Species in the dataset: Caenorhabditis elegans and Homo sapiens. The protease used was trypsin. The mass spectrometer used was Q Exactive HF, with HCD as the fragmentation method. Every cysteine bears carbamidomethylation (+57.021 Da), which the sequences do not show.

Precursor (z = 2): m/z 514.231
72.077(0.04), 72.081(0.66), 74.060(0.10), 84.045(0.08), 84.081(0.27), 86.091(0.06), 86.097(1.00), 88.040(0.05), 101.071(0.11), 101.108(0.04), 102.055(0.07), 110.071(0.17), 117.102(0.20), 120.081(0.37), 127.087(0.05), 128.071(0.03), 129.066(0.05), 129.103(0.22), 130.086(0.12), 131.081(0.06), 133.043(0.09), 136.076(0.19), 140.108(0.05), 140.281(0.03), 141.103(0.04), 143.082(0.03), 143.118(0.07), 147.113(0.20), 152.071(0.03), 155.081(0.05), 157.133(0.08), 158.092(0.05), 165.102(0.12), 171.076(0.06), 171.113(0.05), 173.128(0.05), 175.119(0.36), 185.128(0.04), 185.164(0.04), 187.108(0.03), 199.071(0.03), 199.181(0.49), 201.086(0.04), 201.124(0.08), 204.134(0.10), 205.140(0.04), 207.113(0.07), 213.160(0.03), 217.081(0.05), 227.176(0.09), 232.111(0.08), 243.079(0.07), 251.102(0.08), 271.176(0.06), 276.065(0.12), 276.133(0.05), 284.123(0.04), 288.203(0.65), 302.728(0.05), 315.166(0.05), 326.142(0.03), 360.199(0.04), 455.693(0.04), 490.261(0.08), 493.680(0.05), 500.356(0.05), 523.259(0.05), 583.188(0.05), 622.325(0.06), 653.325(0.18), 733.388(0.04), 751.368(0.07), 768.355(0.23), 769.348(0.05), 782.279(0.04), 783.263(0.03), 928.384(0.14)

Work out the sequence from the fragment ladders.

A precursor at m/z 514.231 with charge 2+ means a neutral mass of 1026.447 Da.

y ladder, read from the C-terminal end, beginning with water plus a proton (19.018):
y1 175.119: +156.101 = R
y2 288.203: +113.084 = L/I
y4 490.261: +202.058 = a gap consistent with A + M, or D + S
y5 653.325: +163.064 = Y
y6 768.355: +115.030 = D
y7 928.384: +160.029 = C(+57.02)
Final y -> MH+: 99.07 = V

What the steps support is VCDY[gap 202.058]LR; they leave the rest open. Mass does not tell L from I, so L stands for either.

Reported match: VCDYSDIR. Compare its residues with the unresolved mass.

The gap of 202.058 is SD, calculated 202.059.
The peptide's calculated mass is 1026.444 Da.

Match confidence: confident
Assignments: y1 175.119, y2 288.203, y4 490.261, y5 653.325, y6 768.355, y7 928.384, y1-NH3 158.092, y2-NH3 271.176, y7-H2O++ 455.693, a2 232.111, internal YS 251.102, internal CD 276.065, immonium V 72.081, immonium L/I 86.097, immonium D 88.040, immonium C(cam) 133.043, immonium Y 136.076